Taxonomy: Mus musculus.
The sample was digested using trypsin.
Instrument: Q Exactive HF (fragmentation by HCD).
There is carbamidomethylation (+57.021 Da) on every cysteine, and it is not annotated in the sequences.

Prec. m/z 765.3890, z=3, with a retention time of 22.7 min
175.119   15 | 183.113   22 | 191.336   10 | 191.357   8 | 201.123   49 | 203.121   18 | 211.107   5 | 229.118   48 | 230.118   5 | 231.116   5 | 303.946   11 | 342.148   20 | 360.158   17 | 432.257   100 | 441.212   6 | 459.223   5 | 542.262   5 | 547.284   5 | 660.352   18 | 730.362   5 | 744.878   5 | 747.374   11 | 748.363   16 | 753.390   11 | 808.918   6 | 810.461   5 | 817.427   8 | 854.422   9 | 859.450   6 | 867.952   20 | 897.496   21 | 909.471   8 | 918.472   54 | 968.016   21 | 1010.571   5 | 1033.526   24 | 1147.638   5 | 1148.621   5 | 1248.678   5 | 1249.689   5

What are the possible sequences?
EVMVTTQEQTHISHEQIRK (99%)

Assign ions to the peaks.
a2 201.123, internal VM-CO 203.121, b2-H2O 211.107, b2 229.118, internal VM 231.116, b3-H2O 342.148, b3 360.158, b4-H2O 441.212, b4 459.223, b5-H2O 542.262, y12-NH3++ 744.878, y12++ 753.390, y13-NH3++ 808.918, y6 810.461, y13++ 817.427, y14-NH3++ 859.450, y14++ 867.952, y7 897.496, y15-H2O++ 909.471, y15++ 918.472, y16++ 968.016, y8 1010.571, y17++ 1033.526, y9 1147.638, y10 1248.678, y10 M+1 1249.689

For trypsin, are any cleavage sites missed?
1 missed: after R18.

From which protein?
Titin (Ttn, A2ASS6), residues 496 to 514.

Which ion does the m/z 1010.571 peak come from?
The m/z 1010.571 peak is y8, meaning the last 8 residues (ISHEQIRK), charge 1+.

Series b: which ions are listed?
b2, b3 and b4.